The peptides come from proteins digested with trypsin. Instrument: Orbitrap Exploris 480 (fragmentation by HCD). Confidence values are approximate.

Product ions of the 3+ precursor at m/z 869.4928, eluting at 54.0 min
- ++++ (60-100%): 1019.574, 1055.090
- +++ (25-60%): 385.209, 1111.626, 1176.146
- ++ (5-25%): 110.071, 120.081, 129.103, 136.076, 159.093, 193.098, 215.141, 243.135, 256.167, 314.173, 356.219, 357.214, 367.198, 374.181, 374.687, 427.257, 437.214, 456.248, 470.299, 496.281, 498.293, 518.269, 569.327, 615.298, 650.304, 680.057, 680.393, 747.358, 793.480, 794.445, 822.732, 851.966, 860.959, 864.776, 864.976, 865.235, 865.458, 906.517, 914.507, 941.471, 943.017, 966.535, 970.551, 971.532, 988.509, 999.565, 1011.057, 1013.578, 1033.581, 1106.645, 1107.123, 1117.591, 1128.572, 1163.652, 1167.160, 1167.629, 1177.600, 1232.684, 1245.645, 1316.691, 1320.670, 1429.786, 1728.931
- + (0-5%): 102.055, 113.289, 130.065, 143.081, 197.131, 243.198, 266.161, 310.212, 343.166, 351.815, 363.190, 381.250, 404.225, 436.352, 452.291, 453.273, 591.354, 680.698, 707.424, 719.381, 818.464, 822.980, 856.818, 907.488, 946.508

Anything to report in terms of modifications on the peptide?
None to report.

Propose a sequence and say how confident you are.
AAIEIAPLVADIIAKELNKDNAWK
Conf.: 99%
Close rivals: nothing close

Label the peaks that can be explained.
1019.574 (y18^2); 1055.090 (y19^2); 385.209 (b4); 1111.626 (y20^2); 1176.146 (y21^2); 243.135 (internal IE); 864.976 (y15^2); 256.167 (b3); 129.103 (y1-18); 498.293 (b5); 1316.691 (y11); 914.507 (y16^2); 1429.786 (y12); 356.219 (internal IEI); 1245.645 (y10); 357.214 (a4); 470.299 (a5); 367.198 (b4-18); 1232.684 (y22^2); 1011.057 (y18-17^2); 1167.629 (y21-17^2); 1167.160 (y21-18^2); 518.269 (y4); 569.327 (b6); 1728.931 (y15); 427.257 (internal AIEI); 615.298 (y5-18); 988.509 (y8); 159.093 (immonium W); 404.225 (y3); 143.081 (b2); 381.250 (internal APLV); 310.212 (internal PLV); 102.055 (immonium E)

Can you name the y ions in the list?
y3, y4, y8, y10, y11, y12, y15, y16, y18, y19, y20, y21 and y22.

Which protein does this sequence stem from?
Glycerol-3-phosphate dehydrogenase (Celly_0790, F0RCE5, Cellulophaga lytica), residues 485 to 508.